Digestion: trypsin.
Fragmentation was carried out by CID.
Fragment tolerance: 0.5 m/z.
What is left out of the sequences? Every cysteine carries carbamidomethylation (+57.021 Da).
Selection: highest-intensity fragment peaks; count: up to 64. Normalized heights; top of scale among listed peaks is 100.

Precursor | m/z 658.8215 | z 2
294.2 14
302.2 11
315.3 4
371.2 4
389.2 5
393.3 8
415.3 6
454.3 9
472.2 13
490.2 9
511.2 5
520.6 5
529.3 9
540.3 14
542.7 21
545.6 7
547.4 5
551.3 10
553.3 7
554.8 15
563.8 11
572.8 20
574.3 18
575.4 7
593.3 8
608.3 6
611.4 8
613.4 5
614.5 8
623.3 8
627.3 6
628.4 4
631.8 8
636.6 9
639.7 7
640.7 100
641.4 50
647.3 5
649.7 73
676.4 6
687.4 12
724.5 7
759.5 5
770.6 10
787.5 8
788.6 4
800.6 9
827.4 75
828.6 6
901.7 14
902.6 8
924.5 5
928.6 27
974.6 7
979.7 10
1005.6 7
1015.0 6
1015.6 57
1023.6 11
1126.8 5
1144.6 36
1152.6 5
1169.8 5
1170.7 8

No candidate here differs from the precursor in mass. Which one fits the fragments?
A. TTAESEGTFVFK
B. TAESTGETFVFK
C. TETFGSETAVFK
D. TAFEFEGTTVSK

B.

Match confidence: 99%
Ion assignments: {"y7": 827.4, "p-H2O^2+": 649.7, "y9": 1015.6, "y10": 1144.6, "y8": 928.6, "y10^2+": 572.8, "y4": 540.3, "y2": 294.2, "b5-H2O": 472.2, "y10-H2O^2+": 563.8, "b3": 302.2, "b10": 1023.6, "y6": 770.6, "b6-H2O": 529.3, "b5": 490.2, "y3": 393.3, "y5-H2O": 623.3, "b11": 1170.7, "b10-H2O": 1005.6, "y7 13C": 828.6, "b7": 676.4, "y11^2+": 608.3, "b6": 547.4, "b8-H2O": 759.5, "b4": 389.2, "b11-H2O": 1152.6, "b9": 924.5, "b4-H2O": 371.2}